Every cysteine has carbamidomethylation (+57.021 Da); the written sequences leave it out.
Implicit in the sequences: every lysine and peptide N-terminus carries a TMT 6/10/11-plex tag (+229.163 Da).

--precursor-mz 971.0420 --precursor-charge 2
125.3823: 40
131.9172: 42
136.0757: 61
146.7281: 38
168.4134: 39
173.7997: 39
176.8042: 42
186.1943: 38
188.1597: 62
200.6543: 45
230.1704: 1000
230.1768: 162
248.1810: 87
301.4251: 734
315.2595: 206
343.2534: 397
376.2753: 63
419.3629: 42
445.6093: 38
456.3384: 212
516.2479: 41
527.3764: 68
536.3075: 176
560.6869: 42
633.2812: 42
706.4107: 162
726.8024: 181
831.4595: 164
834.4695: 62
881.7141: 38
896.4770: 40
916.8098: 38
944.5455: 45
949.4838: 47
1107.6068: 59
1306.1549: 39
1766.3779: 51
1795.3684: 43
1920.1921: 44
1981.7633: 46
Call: LIACGSLYQGICK
Chance of being right: 99%
Modifications: only the fixed ones
Molecular formula: C80[13C]8H147N19[15N]2O23S2
Mass error: +3.4 ppm
Matched intensity: 56%
Cleavages seen: 9 of 12
Residues the ladder does not order: C4-S6, G10-I11
Fragment annotation: Imm-Y = 136.0757, whole tag = 230.1704, a1 = 315.2595, b1 = 343.2534, y1 = 376.2753, b2 = 456.3384, b3 = 527.3764, y2 = 536.3075, y4 = 706.4107, b6 = 831.4595, y5 = 834.4695, b7 = 944.5455, b8 = 1107.6068

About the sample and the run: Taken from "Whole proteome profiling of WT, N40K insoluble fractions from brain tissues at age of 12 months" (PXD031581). Organism of origin: Mus musculus. Sample conditions: run type: fraction series; material: hippocampus; time: 12 months of age; extract: RIPA-insoluble fraction (8 M urea, 2% SDS); tmt mix: wild type and N40K transgenic; fraction: 35. Cleaved with trypsin. MS/MS on Q Exactive HF, fragmentation by HCD.